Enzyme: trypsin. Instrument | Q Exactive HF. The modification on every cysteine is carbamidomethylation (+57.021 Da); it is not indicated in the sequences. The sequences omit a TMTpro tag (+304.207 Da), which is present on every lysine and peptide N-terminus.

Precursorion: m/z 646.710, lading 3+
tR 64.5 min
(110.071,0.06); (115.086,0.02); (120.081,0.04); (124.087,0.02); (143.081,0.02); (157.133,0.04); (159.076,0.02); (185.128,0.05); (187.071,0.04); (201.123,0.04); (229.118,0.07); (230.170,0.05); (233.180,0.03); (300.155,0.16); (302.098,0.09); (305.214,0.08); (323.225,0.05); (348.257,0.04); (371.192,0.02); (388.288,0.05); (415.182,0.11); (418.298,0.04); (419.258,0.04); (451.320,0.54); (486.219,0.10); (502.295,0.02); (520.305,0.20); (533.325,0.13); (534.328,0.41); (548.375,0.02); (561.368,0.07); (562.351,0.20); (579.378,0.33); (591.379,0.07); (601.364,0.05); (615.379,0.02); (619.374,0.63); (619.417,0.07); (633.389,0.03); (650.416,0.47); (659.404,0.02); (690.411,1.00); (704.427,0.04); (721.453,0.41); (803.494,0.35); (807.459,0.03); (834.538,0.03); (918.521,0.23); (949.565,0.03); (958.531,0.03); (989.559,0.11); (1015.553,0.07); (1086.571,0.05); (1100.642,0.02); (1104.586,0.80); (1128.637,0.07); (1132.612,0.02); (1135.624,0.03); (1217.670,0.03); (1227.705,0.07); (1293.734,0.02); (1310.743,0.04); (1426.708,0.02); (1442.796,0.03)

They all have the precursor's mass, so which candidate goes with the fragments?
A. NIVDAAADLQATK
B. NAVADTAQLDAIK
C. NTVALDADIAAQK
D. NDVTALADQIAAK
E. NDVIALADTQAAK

Chosen: C (NTVALDADIAAQK). Matches among the b and y ions: 2 for A, 2 for B, 16 for C, 7 for D and 4 for E.

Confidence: confident, 99%
Fragment annotation: 115.086 (internal AA-CO), 143.081 (internal AA), 157.133 (internal AL-CO), 159.076 (internal DA-CO), 185.128 (internal AL), 187.071 (internal DA), 201.123 (internal TV), 229.118 (internal LD), 300.155 (internal ALD), 302.098 (internal DAD), 305.214 (tag ion), 371.192 (internal ALDA), 415.182 (internal LDAD), 419.258 (b1), 451.320 (y1), 502.295 (b2-H2O), 520.305 (b2), 561.368 (y2-H2O), 562.351 (y2-NH3), 579.378 (y2), 591.379 (a3), 601.364 (b3-H2O), 619.374 (b3), 633.389 (y3-NH3), 650.416 (y3), 690.411 (b4), 704.427 (y4-NH3), 721.453 (y4), 803.494 (b5), 834.538 (y5), 918.521 (b6), 949.565 (y6), 989.559 (b7), 1086.571 (b8-H2O), 1104.586 (b8), 1135.624 (y8), 1217.670 (b9)